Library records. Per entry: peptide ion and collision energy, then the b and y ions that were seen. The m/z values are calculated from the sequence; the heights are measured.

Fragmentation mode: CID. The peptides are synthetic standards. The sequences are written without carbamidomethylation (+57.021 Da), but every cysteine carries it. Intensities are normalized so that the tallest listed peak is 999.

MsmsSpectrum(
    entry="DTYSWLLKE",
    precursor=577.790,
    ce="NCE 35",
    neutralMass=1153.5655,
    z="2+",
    moz=[1007.520, 938.498, 879.425, 775.435, 766.341, 688.403, 653.257, 520.277, 504.263, 502.324, 469.753, 467.177, 389.239, 388.221, 380.145, 276.155, 217.082],
    height=[519, 230, 999, 160, 230, 90, 90, 50, 420, 140, 140, 70, 270, 30, 30, 460, 90],
    ion=["b8", "y7", "b7", "y6", "b6", "y5", "b5", "y8(2+)", "b8(2+)", "y4", "y7(2+)", "b4", "y3", "y6(2+)", "b3", "y2", "b2"]
)

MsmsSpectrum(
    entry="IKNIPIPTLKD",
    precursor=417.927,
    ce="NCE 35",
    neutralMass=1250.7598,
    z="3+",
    moz=[679.450, 573.324, 566.366, 559.868, 476.271, 469.313, 392.234, 388.755, 375.224, 340.229, 287.166, 283.687],
    height=[330, 719, 120, 20, 30, 20, 20, 20, 20, 659, 999, 70],
    ion=["b6", "y5", "b5", "b10(2+)", "y4", "b4", "y7(2+)", "b7(2+)", "y3", "b6(2+)", "y5(2+)", "b5(2+)"]
)

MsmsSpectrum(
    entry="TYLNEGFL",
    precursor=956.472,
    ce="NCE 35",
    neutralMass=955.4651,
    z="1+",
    moz=[825.378, 692.361, 678.309, 621.288, 579.277, 492.245, 465.234, 378.202],
    height=[999, 396, 155, 362, 258, 121, 69, 34],
    ion=["b7", "y6", "b6", "b5", "y5", "b4", "y4", "b3"]
)

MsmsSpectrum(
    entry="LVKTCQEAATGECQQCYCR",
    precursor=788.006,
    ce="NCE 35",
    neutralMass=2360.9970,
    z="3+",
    moz=[1448.651, 1361.503, 1288.620, 1260.455, 1203.434, 1159.578, 1102.556, 1094.450, 1075.430, 1074.391, 1014.435, 1011.382, 1001.508, 960.858, 932.903, 930.471, 914.361, 880.843, 859.434, 852.888, 816.814, 752.292, 730.392, 724.829, 716.774, 681.255, 658.244, 644.814, 630.731, 602.333, 580.292, 551.782, 537.699, 501.258, 498.213, 465.739, 457.684, 442.302, 430.221, 335.150, 329.625],
    height=[100, 100, 250, 250, 100, 100, 250, 100, 849, 450, 300, 200, 350, 100, 250, 300, 649, 50, 250, 50, 150, 999, 250, 799, 150, 999, 649, 250, 250, 200, 150, 100, 400, 100, 549, 50, 150, 50, 150, 300, 100],
    ion=["b13", "y10", "b12", "y9", "y8", "b11", "b10", "b18(2+)", "y17(2+)", "y7", "b17(2+)", "y16(2+)", "b9", "y15(2+)", "b16(2+)", "b8", "y6", "y14(2+)", "b7", "b15(2+)", "y13(2+)", "y12(2+)", "b6", "b13(2+)", "y11(2+)", "y10(2+)", "y4", "b12(2+)", "y9(2+)", "b5", "b11(2+)", "b10(2+)", "y7(2+)", "b9(2+)", "y3", "b8(2+)", "y6(2+)", "b4", "b7(2+)", "y2", "y4(2+)"]
)

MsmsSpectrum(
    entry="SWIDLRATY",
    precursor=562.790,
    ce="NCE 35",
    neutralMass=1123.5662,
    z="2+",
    moz=[943.500, 851.462, 842.452, 771.415, 738.378, 623.351, 615.314, 519.274, 510.267, 502.230, 472.253, 426.235, 387.203, 354.166, 283.129, 274.119, 255.637, 182.081],
    height=[380, 999, 110, 110, 569, 150, 70, 50, 150, 80, 260, 40, 160, 40, 70, 759, 20, 130],
    ion=["b8", "y7", "b7", "b6", "y6", "y5", "b5", "y8(2+)", "y4", "b4", "b8(2+)", "y7(2+)", "b3", "y3", "y2", "b2", "y4(2+)", "y1"]
)